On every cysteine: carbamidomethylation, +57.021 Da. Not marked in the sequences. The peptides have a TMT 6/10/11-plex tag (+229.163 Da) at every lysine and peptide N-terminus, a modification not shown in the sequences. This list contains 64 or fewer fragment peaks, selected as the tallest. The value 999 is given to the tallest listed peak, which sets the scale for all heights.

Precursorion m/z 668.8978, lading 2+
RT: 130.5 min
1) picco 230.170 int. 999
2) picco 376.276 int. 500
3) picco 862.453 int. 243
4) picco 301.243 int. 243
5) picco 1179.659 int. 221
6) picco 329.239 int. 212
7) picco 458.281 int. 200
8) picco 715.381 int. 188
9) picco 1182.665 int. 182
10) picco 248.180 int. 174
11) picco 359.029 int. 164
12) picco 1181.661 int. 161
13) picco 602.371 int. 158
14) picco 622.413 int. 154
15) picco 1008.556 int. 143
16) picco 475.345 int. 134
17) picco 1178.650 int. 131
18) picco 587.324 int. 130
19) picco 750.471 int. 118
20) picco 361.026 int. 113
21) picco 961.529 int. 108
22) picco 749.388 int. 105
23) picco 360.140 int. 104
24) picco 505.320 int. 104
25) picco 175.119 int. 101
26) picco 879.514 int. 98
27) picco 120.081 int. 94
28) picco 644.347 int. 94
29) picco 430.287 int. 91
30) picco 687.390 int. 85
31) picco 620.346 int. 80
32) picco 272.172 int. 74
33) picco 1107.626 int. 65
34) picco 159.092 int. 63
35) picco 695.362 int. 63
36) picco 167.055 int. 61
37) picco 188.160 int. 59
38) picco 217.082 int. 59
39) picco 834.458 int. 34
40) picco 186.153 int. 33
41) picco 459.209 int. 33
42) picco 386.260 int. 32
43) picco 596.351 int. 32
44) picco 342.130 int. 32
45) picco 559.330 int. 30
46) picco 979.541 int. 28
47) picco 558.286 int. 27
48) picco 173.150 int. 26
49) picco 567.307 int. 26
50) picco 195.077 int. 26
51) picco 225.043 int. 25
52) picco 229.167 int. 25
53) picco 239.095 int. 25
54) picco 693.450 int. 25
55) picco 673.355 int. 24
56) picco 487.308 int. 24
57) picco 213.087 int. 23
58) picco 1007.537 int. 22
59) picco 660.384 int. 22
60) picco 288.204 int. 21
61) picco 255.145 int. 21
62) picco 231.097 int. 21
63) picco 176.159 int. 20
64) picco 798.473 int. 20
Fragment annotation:
- 230.17: whole tag
- 376.28: y1
- 862.45: b6
- 301.24: a1
- 329.24: b1
- 458.28: b2
- 715.38: b5
- 622.41: y3
- 1008.56: y7
- 475.35: y2
- 587.32: b3
- 750.47: y5
- 961.53: b7
- 879.51: y6
- 120.08: Imm-F
- 644.35: b4
- 430.29: a2
- 687.39: a5
- 834.46: a6
- 559.33: a3
- 693.45: y4
- 660.38: precursor-NH3++
Likeliest peptide: VEEGAFVK
P(correct): 0.99
Chemical formula: C56[13C]8H103N11[15N]2O17; Mass error: +0.5 ppm; Share of listed intensity explained: 58%; Bonds covered: 7 of 7; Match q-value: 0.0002; Precursor neutral mass: 1335.781 Da; Residues the ladder does not order: none

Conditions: The biological source of the sample is Homo sapiens. Experimental condition: material: lung tissue; clinical group: never-smoker lung adenocarcinoma without EGFR or ALK alteration; extract: tryptic peptides, high-pH reversed-phase fraction, global proteome; fraction: 13. Proteolysis: trypsin. Data were collected with HCD fragmentation on Q Exactive.